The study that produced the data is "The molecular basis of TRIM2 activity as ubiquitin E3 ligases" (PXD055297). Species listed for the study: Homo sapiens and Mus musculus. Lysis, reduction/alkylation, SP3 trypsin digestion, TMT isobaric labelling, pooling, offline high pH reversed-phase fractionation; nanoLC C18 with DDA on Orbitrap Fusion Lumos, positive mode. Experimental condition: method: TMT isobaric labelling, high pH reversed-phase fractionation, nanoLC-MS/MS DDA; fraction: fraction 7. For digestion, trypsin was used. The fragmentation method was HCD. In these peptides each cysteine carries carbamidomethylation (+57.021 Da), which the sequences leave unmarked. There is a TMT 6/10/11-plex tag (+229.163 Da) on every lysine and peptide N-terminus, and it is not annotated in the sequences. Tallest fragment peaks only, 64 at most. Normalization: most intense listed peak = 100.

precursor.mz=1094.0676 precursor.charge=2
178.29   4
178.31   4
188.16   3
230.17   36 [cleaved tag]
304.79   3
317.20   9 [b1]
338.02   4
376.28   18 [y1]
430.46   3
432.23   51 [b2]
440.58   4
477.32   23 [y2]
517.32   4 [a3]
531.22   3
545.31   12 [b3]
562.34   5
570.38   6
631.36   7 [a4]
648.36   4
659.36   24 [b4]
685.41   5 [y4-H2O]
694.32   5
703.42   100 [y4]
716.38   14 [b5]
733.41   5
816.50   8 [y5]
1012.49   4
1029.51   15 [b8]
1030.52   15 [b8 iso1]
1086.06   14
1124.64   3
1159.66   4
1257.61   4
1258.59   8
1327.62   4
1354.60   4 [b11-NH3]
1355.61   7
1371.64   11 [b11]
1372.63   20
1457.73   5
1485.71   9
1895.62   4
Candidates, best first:
1. SDLNGPTDNNNIPETK - 0.99
PTMs: only the fixed ones
Molecular formula: C86[13C]8H153N23[15N]2O34
Precursor error: -0.7 ppm
Bond coverage: 10 of 15
Organism: Mus musculus
Residues whose order the peaks leave open: P6-D8, P13-E14